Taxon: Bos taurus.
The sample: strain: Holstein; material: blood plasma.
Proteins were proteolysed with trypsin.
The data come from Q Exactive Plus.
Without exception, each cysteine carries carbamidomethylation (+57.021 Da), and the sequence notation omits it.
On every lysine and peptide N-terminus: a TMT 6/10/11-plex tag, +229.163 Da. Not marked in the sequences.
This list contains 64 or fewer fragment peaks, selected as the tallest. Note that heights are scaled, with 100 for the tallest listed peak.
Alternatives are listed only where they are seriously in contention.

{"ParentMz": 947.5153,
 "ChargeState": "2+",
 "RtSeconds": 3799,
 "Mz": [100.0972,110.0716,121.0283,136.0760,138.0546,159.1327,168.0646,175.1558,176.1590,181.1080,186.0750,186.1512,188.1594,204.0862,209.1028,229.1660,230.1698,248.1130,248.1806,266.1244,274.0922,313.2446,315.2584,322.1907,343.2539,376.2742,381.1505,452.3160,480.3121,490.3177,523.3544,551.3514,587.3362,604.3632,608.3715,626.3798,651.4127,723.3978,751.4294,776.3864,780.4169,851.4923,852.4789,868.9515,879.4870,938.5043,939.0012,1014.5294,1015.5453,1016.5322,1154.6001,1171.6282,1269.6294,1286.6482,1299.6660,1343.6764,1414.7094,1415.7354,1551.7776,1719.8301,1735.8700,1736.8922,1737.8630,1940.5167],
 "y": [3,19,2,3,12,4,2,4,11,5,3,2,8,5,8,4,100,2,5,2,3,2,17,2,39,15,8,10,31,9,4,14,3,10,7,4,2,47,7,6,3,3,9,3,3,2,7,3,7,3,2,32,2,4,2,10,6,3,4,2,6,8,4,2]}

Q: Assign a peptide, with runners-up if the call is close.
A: LHAGN(deam)GVYTFNNK
Assignment confidence: 99%

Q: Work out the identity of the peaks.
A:
immonium H: 110.0716
immonium Y: 136.0760
HA-CO internal: 181.1080
HA internal: 209.1028
intact tag: 230.1698
HAG internal: 266.1244
a(1): 315.2584
b(1): 343.2539
y(1): 376.2742
HAGN(deam) internal: 381.1505
a(2): 452.3160
b(2): 480.3121
y(2): 490.3177
a(3): 523.3544
b(3): 551.3514
y(3)-NH3: 587.3362
y(3): 604.3632
b(4): 608.3715
b(5): 723.3978
y(4): 751.4294
y(12)++: 776.3864
b(6): 780.4169
a(7): 851.4923
y(5): 852.4789
b(7): 879.4870
precursor-H2O++: 938.5043
precursor-NH3++: 939.0012
y(6): 1015.5453
y(8)-NH3: 1154.6001
y(8): 1171.6282
y(9)-NH3: 1269.6294
y(9): 1286.6482
y(10): 1343.6764
y(11): 1414.7094
y(12): 1551.7776

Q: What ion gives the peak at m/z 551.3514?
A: The peak at m/z 551.3514 comes from b(3), that is, the first 3 residues (LHA), charge 1+.

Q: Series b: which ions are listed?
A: b1, b2, b3, b4, b5, b6 and b7.

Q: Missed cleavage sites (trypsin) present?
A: Missed sites: 0.